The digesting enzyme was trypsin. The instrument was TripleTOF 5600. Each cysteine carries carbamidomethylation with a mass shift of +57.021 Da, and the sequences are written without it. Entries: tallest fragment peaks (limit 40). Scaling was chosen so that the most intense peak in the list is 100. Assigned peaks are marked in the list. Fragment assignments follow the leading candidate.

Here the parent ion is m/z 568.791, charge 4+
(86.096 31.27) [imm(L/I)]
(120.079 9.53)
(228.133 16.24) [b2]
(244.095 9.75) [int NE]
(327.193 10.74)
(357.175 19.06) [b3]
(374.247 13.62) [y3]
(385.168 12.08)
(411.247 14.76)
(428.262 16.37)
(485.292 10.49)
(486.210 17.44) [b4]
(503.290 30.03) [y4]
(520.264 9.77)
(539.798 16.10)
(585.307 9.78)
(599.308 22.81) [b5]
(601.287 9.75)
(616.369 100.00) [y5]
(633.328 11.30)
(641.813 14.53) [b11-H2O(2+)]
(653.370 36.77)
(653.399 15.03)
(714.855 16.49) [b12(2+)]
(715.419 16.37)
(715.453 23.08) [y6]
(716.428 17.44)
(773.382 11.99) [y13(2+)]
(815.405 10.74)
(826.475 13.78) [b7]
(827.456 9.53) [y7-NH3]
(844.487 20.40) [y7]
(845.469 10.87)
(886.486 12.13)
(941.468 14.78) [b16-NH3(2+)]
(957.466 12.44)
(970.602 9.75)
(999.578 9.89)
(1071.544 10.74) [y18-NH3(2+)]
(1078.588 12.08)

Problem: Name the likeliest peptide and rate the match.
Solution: LNEELKVDEETQEVLENLK
How sure: confident

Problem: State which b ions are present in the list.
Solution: b2, b3, b4, b5, b7 and b12.

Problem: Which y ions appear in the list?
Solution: y3, y4, y5, y6, y7 and y13.

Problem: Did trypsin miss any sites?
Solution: 1 (after K6).